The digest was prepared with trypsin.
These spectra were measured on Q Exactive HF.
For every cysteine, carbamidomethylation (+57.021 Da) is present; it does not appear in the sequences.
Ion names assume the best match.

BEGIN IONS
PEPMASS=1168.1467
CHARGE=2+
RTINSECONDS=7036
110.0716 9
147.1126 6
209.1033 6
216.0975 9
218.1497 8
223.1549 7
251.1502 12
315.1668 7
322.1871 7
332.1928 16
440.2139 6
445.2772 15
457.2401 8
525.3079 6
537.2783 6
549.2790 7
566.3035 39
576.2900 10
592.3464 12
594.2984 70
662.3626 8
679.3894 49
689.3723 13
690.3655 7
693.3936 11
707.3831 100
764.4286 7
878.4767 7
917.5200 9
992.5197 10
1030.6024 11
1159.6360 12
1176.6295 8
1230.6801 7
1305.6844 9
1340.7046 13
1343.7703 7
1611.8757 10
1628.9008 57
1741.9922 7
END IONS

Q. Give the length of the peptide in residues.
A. 22 residues long.

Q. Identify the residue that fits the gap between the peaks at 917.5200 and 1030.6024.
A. gap=113.0824; residue=leucine or isoleucine (L/I); residue mass=113.0841

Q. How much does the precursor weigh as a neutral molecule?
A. Using (m/z − 1.00728) × 2, the mass is 2334.279 Da.

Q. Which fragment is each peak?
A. 147.11 y1, 218.15 y2, 332.19 y3, 445.28 y4, 592.35 y5, 693.39 y6, 764.43 y7, 878.48 y8, 992.52 y9, 1176.63 y11, 1305.68 y12, 1628.90 y15, 1741.99 y16, 457.24 b5, 594.30 b6, 707.38 b7, 917.52 b9, 1030.60 b10, 1159.64 b11, 1230.68 b12, 1343.77 b13, 315.17 y3-NH3, 1611.88 y15-NH3, 440.21 b5-NH3, 576.29 b6-H2O, 689.37 b7-H2O, 566.30 a6, 679.39 a7, 209.10 int AH, 216.10 int SQ, 223.15 int HL-CO, 251.15 int HL, 322.19 int AHL, 110.07 imm H

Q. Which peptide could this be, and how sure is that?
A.
  GLSQAHLPLIEALNNATFLNAK: confident